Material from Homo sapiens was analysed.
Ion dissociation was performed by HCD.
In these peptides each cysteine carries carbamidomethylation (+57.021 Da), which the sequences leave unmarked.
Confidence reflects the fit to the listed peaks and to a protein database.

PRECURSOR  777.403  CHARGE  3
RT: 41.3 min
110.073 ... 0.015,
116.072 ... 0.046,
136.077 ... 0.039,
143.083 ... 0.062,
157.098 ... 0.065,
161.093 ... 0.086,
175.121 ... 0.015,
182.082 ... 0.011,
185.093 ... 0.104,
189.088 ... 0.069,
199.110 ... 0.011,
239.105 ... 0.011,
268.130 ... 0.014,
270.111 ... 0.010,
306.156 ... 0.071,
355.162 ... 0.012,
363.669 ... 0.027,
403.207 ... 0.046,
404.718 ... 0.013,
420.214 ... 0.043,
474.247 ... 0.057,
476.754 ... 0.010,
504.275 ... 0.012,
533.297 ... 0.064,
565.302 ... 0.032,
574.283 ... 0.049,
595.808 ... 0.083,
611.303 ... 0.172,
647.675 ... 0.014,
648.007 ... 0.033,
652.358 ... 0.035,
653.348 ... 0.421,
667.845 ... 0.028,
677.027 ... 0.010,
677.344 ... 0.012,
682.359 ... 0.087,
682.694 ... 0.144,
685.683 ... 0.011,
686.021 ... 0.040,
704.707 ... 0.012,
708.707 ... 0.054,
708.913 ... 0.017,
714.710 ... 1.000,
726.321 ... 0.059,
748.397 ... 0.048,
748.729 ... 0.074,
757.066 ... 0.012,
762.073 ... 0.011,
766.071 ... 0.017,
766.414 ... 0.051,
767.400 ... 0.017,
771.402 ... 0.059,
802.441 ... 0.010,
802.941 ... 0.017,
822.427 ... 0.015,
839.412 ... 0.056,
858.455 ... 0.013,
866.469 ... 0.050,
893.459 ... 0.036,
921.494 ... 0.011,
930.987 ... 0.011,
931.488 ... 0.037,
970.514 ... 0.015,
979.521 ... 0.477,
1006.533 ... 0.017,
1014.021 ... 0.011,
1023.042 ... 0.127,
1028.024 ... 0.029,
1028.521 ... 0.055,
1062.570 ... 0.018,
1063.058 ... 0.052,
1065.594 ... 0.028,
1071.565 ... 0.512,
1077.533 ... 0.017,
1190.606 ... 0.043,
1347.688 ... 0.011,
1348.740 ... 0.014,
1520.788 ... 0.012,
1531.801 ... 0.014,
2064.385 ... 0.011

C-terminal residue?
R, arginine.

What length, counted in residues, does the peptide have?
Number of residues: 22.

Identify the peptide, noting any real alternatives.
STPSPEQLRPGDLILDHAGGNR (99%)

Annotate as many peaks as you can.
mz,ion
175.12,y1
403.21,y4
474.25,y5
611.30,y6
306.16,y6²⁺
726.32,y7
363.67,y7²⁺
839.41,y8
420.21,y8²⁺
476.75,y9²⁺
1065.59,y10
533.30,y10²⁺
667.85,y13²⁺
802.44,y15²⁺
866.47,y16²⁺
930.99,y17²⁺
979.52,y18²⁺
1023.04,y19²⁺
682.36,y19³⁺
1071.57,y20²⁺
714.71,y20³⁺
748.40,y21³⁺
189.09,b2
802.94,b15²⁺
970.51,y18-H2O²⁺
1014.02,y19-H2O²⁺
1062.57,y20-H2O²⁺
1063.06,y20-NH3²⁺
268.13,b3-H2O
355.16,b4-H2O
161.09,a2
771.40,precursor-H2O³⁺
157.10,internal-PS-CO
185.09,internal-PS
199.11,internal-TP
270.11,internal-PGD
110.07,imm. H
682.69,y19³⁺+i
748.73,y21³⁺+i